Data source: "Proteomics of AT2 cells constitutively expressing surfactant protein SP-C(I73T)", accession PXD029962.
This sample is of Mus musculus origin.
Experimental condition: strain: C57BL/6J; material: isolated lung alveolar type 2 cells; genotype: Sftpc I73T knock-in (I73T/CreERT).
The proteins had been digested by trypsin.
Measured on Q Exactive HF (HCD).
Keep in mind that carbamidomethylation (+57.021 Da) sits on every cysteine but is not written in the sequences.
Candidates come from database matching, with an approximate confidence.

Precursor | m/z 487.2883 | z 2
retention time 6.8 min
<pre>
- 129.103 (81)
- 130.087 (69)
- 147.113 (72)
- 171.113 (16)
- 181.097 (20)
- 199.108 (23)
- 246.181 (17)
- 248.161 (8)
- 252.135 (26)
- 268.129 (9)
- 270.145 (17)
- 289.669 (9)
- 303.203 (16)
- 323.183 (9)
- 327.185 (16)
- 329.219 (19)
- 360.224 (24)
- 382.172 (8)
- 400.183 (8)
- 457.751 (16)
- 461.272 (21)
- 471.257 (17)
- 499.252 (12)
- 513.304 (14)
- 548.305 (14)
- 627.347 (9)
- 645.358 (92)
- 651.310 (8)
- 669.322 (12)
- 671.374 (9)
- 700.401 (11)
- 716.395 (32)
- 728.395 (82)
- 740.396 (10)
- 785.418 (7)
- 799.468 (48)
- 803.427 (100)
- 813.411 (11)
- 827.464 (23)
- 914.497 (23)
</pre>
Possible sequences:
  K(+42.05)SAPSTGGVK [90%]
Chemical formula: C42H76N12O14 | Calculated monoisotopic mass: 972.5604 Da | Share of listed intensity explained: 78% | Backbone bonds with an ion: 9 of 9 | Precursor neutral mass: 972.562 Da
Identified fragments: y1-H2O = 129.10; y1-NH3 = 130.09; y1 = 147.11; y2 = 246.18; y3 = 303.20; y7++ = 323.18; b7-H2O++ = 327.19; b3 = 329.22; y4 = 360.22; internal PSTGG = 400.18; y5 = 461.27; internal PSTGGV = 499.25; b5 = 513.30; y6 = 548.31; y7-H2O = 627.35; y7 = 645.36; b7 = 671.37; a8 = 700.40; y8 = 716.40; b8 = 728.40; y9-H2O = 785.42; a9 = 799.47; y9 = 803.43; b9 = 827.46